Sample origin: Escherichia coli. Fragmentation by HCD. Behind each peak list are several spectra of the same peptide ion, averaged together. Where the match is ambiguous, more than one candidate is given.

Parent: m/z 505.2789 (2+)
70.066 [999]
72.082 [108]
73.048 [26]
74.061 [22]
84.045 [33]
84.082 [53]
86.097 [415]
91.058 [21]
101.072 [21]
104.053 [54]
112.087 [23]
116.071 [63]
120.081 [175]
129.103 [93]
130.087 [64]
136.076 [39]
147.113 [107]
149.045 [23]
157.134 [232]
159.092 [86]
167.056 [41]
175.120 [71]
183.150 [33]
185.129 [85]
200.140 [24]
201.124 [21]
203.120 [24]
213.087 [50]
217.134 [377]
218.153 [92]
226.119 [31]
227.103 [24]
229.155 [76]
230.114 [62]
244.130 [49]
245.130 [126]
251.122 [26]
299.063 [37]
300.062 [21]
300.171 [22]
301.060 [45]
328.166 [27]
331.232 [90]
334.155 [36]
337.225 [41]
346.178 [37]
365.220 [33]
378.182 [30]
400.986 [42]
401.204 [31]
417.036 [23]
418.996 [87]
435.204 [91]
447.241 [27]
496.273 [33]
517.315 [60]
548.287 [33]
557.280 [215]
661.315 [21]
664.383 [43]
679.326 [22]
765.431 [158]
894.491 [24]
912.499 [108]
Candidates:
1. PFTFWLAK, probability 0.99
Modifications: none
Source protein: Lipid-A-disaccharide synthase (lpxB, P10441)
Protein's organism: Escherichia coli
Interpreted peaks: y1 = 147.113; y2 = 218.153; y3 = 331.232; y4 = 517.315; y5 = 664.383; y6 = 765.431; y7 = 912.499; b2 = 245.130; b3 = 346.178; b5 = 679.326; y1-H2O = 129.103; y1-NH3 = 130.087; y2-H2O = 200.140; y2-NH3 = 201.124; y7-H2O = 894.491; b3-H2O = 328.166; b5-H2O = 661.315; a2 = 217.134; prec-H2O(2+) = 496.273; int(LA-CO) = 157.134; int(LA) = 185.129; int(WL) = 300.171; int(FW) = 334.155; int(TFW) = 435.204; int(FWL) = 447.241; int(TFWL) = 548.287; immonium P = 70.066; immonium T = 74.061; immonium K-NH3 = 84.082; immonium L/I = 86.097; immonium F = 120.081; immonium W = 159.092